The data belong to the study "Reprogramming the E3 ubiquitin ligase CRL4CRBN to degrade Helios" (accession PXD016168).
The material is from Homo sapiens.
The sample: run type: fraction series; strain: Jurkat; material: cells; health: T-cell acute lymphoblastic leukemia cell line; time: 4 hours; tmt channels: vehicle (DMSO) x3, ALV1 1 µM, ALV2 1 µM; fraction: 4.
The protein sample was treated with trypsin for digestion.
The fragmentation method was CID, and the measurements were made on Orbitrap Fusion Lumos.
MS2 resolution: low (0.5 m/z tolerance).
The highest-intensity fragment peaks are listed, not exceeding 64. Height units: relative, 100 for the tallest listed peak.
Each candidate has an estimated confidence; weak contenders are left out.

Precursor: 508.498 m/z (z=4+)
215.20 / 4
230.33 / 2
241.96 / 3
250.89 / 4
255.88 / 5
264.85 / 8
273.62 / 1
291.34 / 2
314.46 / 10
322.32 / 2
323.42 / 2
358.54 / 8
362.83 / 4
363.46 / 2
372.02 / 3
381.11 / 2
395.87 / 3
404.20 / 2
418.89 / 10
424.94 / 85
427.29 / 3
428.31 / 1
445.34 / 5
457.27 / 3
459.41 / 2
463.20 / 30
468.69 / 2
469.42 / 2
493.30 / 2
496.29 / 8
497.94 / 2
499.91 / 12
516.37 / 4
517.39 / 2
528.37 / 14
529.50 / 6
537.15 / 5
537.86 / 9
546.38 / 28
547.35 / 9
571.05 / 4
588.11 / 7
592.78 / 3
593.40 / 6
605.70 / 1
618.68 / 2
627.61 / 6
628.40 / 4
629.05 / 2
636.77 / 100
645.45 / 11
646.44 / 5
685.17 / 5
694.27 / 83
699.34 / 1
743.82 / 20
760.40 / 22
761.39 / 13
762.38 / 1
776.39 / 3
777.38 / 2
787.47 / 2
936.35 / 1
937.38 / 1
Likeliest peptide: (tmt)-QSTVDPTHC(cam)PYGHFR [0.99]
Calculated monoisotopic mass: 2029.9631 Da; Explained intensity: 75%; Cleavages seen: 7 of 14; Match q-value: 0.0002; Protein: Protein O-mannose kinase (POMK, Q9H5K3)
Peak annotations:
m/z 516.37: y4
m/z 776.39: y6
m/z 588.11: y9 2+
m/z 636.77: y10 2+
m/z 424.94: y10 3+
m/z 694.27: y11 2+
m/z 463.20: y11 3+
m/z 743.82: y12 2+
m/z 496.29: y12 3+
m/z 445.34: b2
m/z 546.38: b3
m/z 645.45: b4
m/z 760.40: b5
m/z 427.29: b2-H2O
m/z 528.37: b3-H2O
m/z 428.31: b2-H2O isotope
m/z 517.39: y4 isotope
m/z 529.50: b3-H2O isotope
m/z 547.35: b3 isotope
m/z 646.44: b4 isotope
m/z 761.39: b5 isotope